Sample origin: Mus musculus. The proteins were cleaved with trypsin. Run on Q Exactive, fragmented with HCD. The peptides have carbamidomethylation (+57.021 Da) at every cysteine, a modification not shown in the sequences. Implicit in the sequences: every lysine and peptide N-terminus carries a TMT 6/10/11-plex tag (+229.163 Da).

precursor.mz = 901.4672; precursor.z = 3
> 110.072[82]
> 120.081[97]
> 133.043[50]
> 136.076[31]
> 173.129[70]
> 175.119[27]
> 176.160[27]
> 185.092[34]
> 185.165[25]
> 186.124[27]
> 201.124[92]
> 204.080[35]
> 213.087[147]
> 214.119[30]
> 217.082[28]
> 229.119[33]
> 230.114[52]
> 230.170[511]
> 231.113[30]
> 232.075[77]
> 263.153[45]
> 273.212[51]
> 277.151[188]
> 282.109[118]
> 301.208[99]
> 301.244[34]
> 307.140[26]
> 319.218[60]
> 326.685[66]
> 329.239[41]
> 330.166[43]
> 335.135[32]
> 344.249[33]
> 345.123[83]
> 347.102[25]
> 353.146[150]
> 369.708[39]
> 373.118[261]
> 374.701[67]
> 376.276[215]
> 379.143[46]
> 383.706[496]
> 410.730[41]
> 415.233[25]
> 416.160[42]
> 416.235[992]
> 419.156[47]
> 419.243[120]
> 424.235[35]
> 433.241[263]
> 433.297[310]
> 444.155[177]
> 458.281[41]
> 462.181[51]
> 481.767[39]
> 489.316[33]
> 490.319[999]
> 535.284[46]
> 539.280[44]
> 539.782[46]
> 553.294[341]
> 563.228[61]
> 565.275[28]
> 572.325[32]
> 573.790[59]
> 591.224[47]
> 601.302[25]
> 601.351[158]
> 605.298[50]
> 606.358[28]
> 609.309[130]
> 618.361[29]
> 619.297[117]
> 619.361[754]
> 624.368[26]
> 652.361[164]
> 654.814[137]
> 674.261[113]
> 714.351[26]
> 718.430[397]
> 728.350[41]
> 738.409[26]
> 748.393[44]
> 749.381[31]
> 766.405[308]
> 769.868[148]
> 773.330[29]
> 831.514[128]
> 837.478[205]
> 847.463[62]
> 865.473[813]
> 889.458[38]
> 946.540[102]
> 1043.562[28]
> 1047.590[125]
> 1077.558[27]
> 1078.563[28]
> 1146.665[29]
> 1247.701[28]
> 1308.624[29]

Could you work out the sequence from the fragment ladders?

Precursor m/z 901.4672, charge 3+, neutral mass 2701.380 Da.

The y series goes from the C-terminus, and its starting value is water plus a proton (19.018):
y1 376.276: +357.258 = K(+229.16)
y2 433.297: +57.021 = G
y3 490.319: +57.022 = G
y4 619.361: +129.042 = E
y5 718.430: +99.069 = V
y6 831.514: +113.084 = L/I
y7 946.540: +115.026 = D
y8 1047.590: +101.050 = T
y9 1146.665: +99.075 = V
y10 1247.701: +101.036 = T
Remainder from the last y ion to MH+: 1454.69 = a gap of unknown composition

Stepping through the b ions from the N-terminus, beginning from a proton (1.007):
b1 301.208: +300.201 = A with the terminal +229.16
b2 416.235: +115.027 = a mass that would fit D
b3 553.294: +137.059 = H
b4 652.361: +99.067 = V
b5 766.405: +114.044 = N
b6 865.473: +99.068 = V
b8 1077.558: +212.085 = maybe D + P; order not shown
b10 1308.624: +231.066 = maybe A + C(+57.02); order not shown

Between the cleavages of b 1308.624 and y 1247.701, by the precursor mass: 147.07 = F

Partial sequence: A<gap 115.027>HVNV<gap 212.085><gap 231.066>FTVTDLVEGGK. Leu and Ile weigh the same, so both are written L.

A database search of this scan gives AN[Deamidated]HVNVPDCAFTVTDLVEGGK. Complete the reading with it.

- N[Deamidated]: calculated 115.027, observed 115.027
- PD: calculated 212.080, observed 212.085
- C[Carbamidomethyl]A: calculated 231.068, observed 231.066
Whole peptide: calculated 2701.379 Da, measured 2701.380.

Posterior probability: 99%
Assignments:
y1: 376.276
y2: 433.297
y3: 490.319
y4: 619.361
y5: 718.430
y6: 831.514
y7: 946.540
y8: 1047.590
y9: 1146.665
y10: 1247.701
b1: 301.208
b2: 416.235
b3: 553.294
b3++: 277.151
b4: 652.361
b4++: 326.685
b5: 766.405
b5++: 383.706
b6: 865.473
b6++: 433.241
b7++: 481.767
b8: 1077.558
b8++: 539.280
b9++: 619.297
b10: 1308.624
b10++: 654.814
b11++: 728.350
y4-H2O: 601.351
b3-H2O: 535.284
b5-H2O: 748.393
b5-NH3: 749.381
b5-H2O++: 374.701
b6-H2O: 847.463
b6-H2O++: 424.235
b12-H2O++: 769.868
a1: 273.212
a4: 624.368
a5: 738.409
a6: 837.478
int(TV-CO): 173.129
int(PD-CO): 185.092
int(VN-CO): 186.124
int(TV): 201.124
int(CA-CO): 204.080
int(PD): 213.087
int(VN): 214.119
int(TD): 217.082
int(DL): 229.119
int(CA): 232.075
int(TDL): 330.166
int(DCA): 347.102
int(PDC): 373.118
int(CAF): 379.143
int(PDCA): 444.155
int(PDCAF): 591.224
imm. H: 110.072
imm. F: 120.081
imm. C(cam): 133.043
tag ion: 230.170
b8++ isotope: 539.782
b8 isotope: 1078.563